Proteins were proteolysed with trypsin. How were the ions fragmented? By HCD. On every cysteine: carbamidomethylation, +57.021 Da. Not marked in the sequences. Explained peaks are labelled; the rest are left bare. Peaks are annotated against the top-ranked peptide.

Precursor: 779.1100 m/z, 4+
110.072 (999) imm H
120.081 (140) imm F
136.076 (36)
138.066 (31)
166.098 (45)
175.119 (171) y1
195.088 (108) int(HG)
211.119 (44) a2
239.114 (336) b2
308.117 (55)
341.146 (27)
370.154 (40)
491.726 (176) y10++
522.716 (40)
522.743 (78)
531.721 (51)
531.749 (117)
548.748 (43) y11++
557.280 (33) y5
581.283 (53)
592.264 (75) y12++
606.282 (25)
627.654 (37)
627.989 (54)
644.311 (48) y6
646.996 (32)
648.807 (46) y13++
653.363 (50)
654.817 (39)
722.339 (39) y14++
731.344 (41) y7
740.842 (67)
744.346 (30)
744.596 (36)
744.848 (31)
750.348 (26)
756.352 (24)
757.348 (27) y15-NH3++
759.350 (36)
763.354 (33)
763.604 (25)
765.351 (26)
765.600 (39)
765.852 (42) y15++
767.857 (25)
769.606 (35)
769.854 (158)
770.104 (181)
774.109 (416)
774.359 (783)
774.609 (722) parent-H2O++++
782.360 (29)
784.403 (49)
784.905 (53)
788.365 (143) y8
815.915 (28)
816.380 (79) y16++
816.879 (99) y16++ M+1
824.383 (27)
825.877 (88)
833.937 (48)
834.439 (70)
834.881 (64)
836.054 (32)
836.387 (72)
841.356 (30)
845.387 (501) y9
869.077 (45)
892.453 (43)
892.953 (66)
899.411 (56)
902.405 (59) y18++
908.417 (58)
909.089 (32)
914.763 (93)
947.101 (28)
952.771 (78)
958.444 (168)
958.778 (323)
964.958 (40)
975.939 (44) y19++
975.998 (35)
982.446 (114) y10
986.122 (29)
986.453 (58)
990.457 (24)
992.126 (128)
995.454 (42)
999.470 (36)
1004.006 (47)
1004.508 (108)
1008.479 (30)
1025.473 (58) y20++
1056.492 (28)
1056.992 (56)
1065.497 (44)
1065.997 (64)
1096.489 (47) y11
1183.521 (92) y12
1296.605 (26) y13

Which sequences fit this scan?
HTM(+15.99)HVGRGGDVFGDTSFLSNHGGSSGSTHR 99%

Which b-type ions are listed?
b2.

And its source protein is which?
Cdc42 effector protein 1 (CDC42EP1, Q00587), residues 47 to 76.

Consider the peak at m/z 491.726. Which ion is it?
mz=491.726; ion=y10++; description=the last 10 residues (HGGSSGSTHR), charge 2+

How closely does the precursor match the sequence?
A theoretical m/z of 779.1052 puts the error at +6.1 ppm.